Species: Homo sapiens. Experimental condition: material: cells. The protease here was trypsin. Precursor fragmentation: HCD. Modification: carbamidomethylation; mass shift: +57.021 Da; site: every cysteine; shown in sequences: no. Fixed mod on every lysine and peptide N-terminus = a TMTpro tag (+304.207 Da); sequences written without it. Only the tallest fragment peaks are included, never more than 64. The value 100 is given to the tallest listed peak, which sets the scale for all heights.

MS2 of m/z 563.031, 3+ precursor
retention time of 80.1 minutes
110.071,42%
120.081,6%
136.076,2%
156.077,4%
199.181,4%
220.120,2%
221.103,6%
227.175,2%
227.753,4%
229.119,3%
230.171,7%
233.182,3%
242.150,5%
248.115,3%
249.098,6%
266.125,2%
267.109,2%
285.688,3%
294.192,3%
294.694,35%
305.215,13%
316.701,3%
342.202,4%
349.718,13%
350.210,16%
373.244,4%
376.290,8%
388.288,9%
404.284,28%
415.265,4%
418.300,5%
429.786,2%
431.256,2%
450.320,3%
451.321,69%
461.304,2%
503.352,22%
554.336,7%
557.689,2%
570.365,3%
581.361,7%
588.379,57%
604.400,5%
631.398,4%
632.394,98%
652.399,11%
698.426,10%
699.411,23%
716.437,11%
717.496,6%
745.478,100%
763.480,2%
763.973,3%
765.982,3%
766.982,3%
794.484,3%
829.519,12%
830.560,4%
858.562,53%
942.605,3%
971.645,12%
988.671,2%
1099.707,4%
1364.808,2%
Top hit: VVELLLQHK
P(correct): 0.99
Intensity explained: 81% | Cleavages seen: 8 of 8 | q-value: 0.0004 | Protein: BRCA1-associated RING domain protein 1 (BARD1, Q99728) | Residues: 476-484 | Precursor neutral mass: 1686.071 Da | Stretches of unproven order: none
Ion assignments:
m/z 451.321: y1
m/z 588.379: y2
m/z 294.694: y2 2+
m/z 716.437: y3
m/z 829.519: y4
m/z 415.265: y4 2+
m/z 942.605: y5
m/z 404.284: b1
m/z 503.352: b2
m/z 632.394: b3
m/z 745.478: b4
m/z 858.562: b5
m/z 971.645: b6
m/z 1099.707: b7
m/z 570.365: y2-H2O
m/z 698.426: y3-H2O
m/z 699.411: y3-NH3
m/z 350.210: y3-NH3 2+
m/z 376.290: a1
m/z 604.400: a3
m/z 199.181: int. LL-CO
m/z 227.175: int. LL
m/z 229.119: int. VE
m/z 242.150: int. LQ
m/z 266.125: int. QH
m/z 342.202: int. VEL
m/z 110.071: immonium H
m/z 305.215: cleaved tag